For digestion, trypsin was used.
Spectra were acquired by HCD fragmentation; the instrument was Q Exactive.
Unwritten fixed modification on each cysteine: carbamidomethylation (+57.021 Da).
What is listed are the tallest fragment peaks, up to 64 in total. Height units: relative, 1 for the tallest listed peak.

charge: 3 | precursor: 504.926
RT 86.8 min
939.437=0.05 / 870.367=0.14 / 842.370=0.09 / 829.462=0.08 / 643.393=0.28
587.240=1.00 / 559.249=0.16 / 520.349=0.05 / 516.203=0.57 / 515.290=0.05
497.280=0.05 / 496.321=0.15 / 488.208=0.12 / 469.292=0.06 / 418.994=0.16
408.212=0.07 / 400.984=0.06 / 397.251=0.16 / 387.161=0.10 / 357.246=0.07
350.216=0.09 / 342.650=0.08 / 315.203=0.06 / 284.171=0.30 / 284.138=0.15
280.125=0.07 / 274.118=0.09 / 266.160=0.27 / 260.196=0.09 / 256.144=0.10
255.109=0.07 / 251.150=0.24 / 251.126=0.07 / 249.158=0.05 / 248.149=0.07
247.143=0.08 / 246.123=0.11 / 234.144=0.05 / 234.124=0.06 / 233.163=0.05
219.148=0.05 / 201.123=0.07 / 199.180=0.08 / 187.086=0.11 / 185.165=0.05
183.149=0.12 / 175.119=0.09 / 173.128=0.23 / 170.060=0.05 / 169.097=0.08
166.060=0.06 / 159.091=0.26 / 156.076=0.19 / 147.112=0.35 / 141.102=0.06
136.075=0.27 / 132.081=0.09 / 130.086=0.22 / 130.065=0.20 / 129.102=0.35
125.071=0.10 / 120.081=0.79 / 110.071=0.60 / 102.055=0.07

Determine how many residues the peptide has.
12 residues long.

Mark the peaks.
  147.112 y1
  284.171 y2
  397.251 y3
  496.321 y4
  643.393 y5
  829.462 y6
  387.161 b3
  516.203 b4
  587.240 b5
  342.650 b6^2
  870.367 b7
  129.102 y1-H2O
  130.086 y1-NH3
  266.160 y2-H2O
  255.109 b2-NH3
  488.208 a4
  559.249 a5
  842.370 a7
  141.102 internal-AP-CO
  169.097 internal-AP
  219.148 internal-FV-CO
  247.143 internal-FV
  251.150 internal-LH
  256.144 internal-PW-CO
  284.138 internal-PW
  350.216 internal-VLH
  102.055 imm. E
  110.071 imm. H
  120.081 imm. F
  159.091 imm. W

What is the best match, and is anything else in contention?
1) DRDEAPWFVLHK (0.99)